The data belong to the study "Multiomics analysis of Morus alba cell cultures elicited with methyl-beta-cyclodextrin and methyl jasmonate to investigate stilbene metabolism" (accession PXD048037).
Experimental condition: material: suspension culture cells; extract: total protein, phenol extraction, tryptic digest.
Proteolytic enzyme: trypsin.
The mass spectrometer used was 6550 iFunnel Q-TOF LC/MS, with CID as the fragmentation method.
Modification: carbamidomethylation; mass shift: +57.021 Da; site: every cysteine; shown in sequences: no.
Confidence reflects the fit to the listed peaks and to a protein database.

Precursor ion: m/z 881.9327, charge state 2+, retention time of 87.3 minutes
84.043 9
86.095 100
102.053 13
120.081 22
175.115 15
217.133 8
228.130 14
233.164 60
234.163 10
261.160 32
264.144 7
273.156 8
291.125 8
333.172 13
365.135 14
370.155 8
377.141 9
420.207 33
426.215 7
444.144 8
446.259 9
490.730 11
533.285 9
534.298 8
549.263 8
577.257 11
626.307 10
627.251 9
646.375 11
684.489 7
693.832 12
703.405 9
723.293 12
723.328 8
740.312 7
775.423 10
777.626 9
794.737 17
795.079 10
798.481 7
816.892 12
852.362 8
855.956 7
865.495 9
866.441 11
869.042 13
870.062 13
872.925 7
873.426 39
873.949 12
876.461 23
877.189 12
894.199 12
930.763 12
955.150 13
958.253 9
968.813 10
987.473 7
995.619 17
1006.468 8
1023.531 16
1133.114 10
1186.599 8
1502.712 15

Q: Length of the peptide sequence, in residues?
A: It has 15 residues.

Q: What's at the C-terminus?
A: Lysine [K].

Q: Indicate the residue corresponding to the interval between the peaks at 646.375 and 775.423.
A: With a residue mass of 129.043, glutamate (E) matches the gap of 129.048.

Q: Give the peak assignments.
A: y3+ 333.172, y4+ 420.207, y5+ 533.285, y6+ 646.375, y7+ 775.423, y8+ 876.461, y9+ 1023.531, y10+ 1186.599, y13+ 1502.712, b2+ 261.160, b5+ 577.257, b6+ 740.312, b6-NH3+ 723.293, a2+ 233.164, a5+ 549.263, precursor-H2O++ 872.925, precursor-NH3++ 873.426, int. FDN 377.141, Imm-E-H2O 84.043, Imm-L/I 86.095, Imm-E 102.053, Imm-F 120.081

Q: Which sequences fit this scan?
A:
#1 IFDNSYFTELLSGEK: high, 99%

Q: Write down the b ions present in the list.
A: b2, b5 and b6.

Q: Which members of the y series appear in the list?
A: y3, y4, y5, y6, y7, y8, y9, y10 and y13.

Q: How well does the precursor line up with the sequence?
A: The theoretical m/z is 881.9303, which gives an error of +2.7 ppm.

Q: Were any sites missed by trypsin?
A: The peptide contains none.